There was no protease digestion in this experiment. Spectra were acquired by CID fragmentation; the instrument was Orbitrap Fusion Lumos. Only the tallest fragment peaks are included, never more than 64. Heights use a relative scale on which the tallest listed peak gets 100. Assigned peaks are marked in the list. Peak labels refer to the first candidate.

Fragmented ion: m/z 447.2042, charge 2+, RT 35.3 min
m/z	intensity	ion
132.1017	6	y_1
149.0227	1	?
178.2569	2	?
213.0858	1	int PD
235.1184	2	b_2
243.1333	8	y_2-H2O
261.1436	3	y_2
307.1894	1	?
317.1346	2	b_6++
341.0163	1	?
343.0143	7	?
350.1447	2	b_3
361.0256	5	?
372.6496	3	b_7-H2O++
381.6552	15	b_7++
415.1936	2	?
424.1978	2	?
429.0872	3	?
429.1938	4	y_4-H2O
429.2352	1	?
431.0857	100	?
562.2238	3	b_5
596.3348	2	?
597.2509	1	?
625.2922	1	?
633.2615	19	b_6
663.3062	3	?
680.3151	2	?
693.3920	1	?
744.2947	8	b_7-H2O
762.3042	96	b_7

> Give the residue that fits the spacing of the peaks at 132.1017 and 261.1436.
Measured gap 129.0419 versus residue mass 129.0426: a match to glutamate (E).

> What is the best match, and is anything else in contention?
HPDPDAEL
Confidence: 0.98

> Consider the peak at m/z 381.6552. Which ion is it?
The ion at m/z 381.6552 is b_7++, corresponding to the first 7 residues (HPDPDAE), charge 2+.

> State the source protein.
RNA-binding protein 25 (RBM25, P49756), residues 555 to 562.

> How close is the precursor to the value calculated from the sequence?
Expected m/z 447.2036; deviation +1.3 ppm.